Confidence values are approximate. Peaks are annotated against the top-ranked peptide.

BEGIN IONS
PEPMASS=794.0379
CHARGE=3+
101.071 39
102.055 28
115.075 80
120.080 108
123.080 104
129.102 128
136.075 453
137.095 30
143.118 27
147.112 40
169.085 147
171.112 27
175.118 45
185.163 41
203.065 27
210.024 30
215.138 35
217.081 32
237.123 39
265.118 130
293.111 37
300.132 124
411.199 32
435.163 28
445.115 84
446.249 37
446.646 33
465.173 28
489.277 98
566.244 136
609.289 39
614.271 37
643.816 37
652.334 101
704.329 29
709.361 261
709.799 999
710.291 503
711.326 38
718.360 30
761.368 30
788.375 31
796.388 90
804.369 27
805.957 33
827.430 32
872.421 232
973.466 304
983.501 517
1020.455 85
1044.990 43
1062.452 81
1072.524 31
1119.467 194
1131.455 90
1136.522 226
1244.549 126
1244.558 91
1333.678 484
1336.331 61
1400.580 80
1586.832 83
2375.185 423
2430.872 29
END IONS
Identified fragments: 175.118 -> y1; 489.277 -> y5; 652.334 -> y6; 709.361 -> y7; 872.421 -> y8; 973.466 -> y9; 1136.522 -> y10; 293.111 -> b2; 566.244 -> b8²⁺; 1244.558 -> b9; 704.329 -> b10²⁺; 614.271 -> b9-NH3²⁺; 265.118 -> a2; 101.071 -> imm. Q; 102.055 -> imm. E; 136.075 -> imm. Y
Potential peptides:
- YEYNRYNQLYTYGYGSVAR - 0.99
Theoretical neutral mass: 2379.0920 Da | Precursor mass error: -0.1 ppm | Protein: Galectin-3-binding protein (Lgals3bp, Q07797) | Location: 428-446 | Taxon: Mus musculus | Measured neutral mass: 2379.092 Da | Stretches of unproven order: Y1-E2, Y3-Q8, G15-A18

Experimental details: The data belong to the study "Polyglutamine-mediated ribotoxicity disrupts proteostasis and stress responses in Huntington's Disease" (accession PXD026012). The study's record names Homo sapiens and Mus musculus. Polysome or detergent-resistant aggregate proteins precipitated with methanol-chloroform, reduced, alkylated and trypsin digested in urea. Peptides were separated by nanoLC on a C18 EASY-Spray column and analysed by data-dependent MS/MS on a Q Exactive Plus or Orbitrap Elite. Sample conditions: method: HCD, Orbitrap MS/MS peak list (MaxQuant). The protein sample was treated with trypsin for digestion. Where isotope peaks gave a fragment's charge, it was converted to its singly charged m/z.